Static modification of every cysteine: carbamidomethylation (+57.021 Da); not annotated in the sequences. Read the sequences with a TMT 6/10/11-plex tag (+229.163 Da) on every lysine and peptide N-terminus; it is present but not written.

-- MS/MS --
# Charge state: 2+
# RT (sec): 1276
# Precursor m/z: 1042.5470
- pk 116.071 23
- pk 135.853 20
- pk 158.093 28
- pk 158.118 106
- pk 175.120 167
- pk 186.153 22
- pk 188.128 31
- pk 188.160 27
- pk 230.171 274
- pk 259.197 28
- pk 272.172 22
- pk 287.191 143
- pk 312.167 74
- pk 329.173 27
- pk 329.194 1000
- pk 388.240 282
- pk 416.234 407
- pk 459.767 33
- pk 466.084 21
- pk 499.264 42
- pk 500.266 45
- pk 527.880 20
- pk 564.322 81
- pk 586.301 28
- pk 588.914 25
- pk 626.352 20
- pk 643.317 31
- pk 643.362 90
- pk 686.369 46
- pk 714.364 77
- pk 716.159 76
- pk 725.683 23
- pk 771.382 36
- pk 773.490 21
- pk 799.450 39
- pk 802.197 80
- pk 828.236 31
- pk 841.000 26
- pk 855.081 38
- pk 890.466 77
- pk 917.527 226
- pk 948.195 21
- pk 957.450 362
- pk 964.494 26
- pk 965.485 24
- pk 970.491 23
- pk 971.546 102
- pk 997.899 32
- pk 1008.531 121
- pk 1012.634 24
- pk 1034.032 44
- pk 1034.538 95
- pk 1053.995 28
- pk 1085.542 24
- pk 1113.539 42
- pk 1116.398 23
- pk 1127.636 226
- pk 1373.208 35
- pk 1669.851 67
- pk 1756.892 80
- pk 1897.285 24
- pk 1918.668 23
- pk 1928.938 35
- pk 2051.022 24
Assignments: {"y1 +R": 175.120, "y2 +P": 272.172, "y3 +G": 329.194, "y7": 971.546, "y9 +GV": 1127.636, "y9(2+)": 564.322, "b1 +G": 287.191, "b2 +E": 416.234, "b4 +P[Oxidation]G": 586.301, "b5 +G": 643.317, "b6 +A": 714.364, "b7 +G": 771.382, "b9 +AD": 957.450, "b11 +GV": 1113.539, "y1-17": 158.093, "y3-17": 312.167, "a1": 259.197, "a2": 388.240, "a6": 686.369, "a11": 1085.542, "precursor-17(2+)": 1034.032, "internal-P[Oxidation]GKD": 643.362, "cleaved tag": 230.171, "precursor-17(2+)+i": 1034.538}
Sequence: GEP[Oxidation]GGAGADGVP[Oxidation]GKDGPR
Confidence: 75%

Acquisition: Sample source (organism): Mus musculus. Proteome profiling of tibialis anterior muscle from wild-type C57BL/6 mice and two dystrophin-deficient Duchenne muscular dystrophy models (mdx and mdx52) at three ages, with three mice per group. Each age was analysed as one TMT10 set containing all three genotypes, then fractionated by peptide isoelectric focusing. The sample: strain: C57BL/6 background; material: tibialis anterior muscle; health: mixed: healthy and Duchenne muscular dystrophy models; time: 16 weeks of age; multiplexed genotypes: wild type, mdx, mdx52 (3 mice each); fraction: IEF fraction 46. Proteins were digested with trypsin. Data were collected with HCD fragmentation on Q Exactive.